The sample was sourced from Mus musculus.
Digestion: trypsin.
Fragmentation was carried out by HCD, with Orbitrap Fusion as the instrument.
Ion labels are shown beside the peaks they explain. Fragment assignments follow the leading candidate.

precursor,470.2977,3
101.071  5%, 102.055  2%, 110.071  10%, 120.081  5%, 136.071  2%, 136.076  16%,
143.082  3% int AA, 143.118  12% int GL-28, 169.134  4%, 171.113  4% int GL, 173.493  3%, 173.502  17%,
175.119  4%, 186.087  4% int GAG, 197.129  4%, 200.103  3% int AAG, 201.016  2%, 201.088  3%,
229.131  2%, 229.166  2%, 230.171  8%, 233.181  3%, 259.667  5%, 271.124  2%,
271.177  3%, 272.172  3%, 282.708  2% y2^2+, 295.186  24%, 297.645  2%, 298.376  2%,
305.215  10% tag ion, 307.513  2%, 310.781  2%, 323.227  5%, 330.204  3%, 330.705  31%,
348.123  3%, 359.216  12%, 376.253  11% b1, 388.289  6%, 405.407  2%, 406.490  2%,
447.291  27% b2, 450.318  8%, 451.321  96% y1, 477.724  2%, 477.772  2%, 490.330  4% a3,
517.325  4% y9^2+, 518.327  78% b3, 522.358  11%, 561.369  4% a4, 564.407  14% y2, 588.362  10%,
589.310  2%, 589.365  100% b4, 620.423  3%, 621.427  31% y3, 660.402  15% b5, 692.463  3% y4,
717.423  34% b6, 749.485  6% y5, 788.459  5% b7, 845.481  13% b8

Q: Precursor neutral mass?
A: It is 1407.871 Da, since (m/z − 1.00728) × 3 gives that value.

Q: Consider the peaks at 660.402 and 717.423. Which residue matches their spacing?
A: The gap comes to 57.021. The residue that fits is glycine (G), residue mass 57.021.

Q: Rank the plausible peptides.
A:
  (+304.21)-AAAAAGAGLK(+304.21)	0.99